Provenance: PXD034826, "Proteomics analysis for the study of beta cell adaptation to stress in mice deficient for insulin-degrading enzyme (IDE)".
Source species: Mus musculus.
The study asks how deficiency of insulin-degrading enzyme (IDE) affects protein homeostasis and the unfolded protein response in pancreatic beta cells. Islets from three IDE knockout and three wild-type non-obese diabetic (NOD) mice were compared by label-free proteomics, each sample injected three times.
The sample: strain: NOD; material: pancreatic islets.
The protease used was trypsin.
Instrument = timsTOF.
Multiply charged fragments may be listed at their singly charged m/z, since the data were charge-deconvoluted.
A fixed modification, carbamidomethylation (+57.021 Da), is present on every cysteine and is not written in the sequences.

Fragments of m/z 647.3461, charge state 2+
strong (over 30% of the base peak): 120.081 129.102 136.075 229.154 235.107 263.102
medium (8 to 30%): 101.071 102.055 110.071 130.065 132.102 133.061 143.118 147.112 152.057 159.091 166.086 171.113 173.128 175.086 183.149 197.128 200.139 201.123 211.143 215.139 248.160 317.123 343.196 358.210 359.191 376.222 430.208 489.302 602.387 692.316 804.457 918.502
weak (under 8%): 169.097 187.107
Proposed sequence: DFINW[+15.9949]LIQTK
Probability: 90%
Close rivals: nothing close
PTMs: oxidation on W5
Theoretical neutral mass: 1292.6765 Da
Matched intensity: 56%
Bond coverage: 8 of 9
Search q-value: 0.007
Species: Mus musculus
Residues the ladder does not order: D1-F2
Ions assigned: immonium Q (101.071); immonium F (120.081); y1-H2O (129.102); y1 (147.112); immonium W (159.091); a2 (235.107); y2 (248.160); b2 (263.102); internal NW[+15.9949] (317.123); internal IQT (343.196); y3-H2O (358.210); y3-NH3 (359.191); y3 (376.222); internal INW[+15.9949] (430.208); y4 (489.302); y5 (602.387); y6 (804.457); y7 (918.502)